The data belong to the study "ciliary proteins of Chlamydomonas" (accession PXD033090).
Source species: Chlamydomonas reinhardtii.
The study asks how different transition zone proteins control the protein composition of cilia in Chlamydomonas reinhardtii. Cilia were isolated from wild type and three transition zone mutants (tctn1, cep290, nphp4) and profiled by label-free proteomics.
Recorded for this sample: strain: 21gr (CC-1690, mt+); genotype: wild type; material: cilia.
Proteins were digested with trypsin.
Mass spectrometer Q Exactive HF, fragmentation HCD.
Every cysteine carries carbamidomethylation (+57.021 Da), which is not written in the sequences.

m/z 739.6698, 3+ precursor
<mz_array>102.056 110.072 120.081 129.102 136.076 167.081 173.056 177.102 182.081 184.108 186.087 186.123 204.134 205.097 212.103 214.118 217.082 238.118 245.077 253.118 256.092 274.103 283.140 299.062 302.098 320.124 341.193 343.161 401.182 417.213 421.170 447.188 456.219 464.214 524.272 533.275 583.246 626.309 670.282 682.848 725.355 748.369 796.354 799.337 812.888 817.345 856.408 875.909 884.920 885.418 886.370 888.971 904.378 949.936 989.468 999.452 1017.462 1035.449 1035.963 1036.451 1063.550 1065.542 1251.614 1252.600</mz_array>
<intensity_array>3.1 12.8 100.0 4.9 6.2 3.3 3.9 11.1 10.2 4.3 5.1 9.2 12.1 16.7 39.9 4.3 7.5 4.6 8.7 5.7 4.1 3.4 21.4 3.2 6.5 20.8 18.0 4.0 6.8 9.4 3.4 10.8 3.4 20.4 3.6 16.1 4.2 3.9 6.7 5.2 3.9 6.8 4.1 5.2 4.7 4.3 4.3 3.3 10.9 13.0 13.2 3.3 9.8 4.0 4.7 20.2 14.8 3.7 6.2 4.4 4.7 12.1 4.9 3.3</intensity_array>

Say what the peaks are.
204.134  y2 +GK
341.193  y3 +H
456.219  y4 +D
796.354  y7 +PNE
1065.542  y9 +IR
533.275  y9^2
1251.614  y11 +AD
626.309  y11^2
682.848  y12^2 +L
748.369  y13^2 +M
812.888  y14^2 +E
856.408  y15^2 +S
884.920  y16^2 +G
205.097  b2 +FG
320.124  b3 +D
129.102  y1-H2O
186.123  y2-H2O
524.272  y9-H2O^2
875.909  y16-H2O^2
177.102  a2
173.056  internal GD
184.108  internal PN-CO
212.103  internal PN
217.082  internal SE
245.077  internal DE
256.092  internal EGS-H2O
274.103  internal EGS
302.098  internal GDE
102.056  imm E
110.072  imm H
120.081  imm F
885.418  y16^2+i

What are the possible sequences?
* FGDEGSEMLADIRPNEDHGK, 99%

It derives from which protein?
Dynein, 70 kDa intermediate chain, flagellar outer arm (ODA6, P27766), residues 20 to 39; the same sequence is also encoded elsewhere (other genes: 1).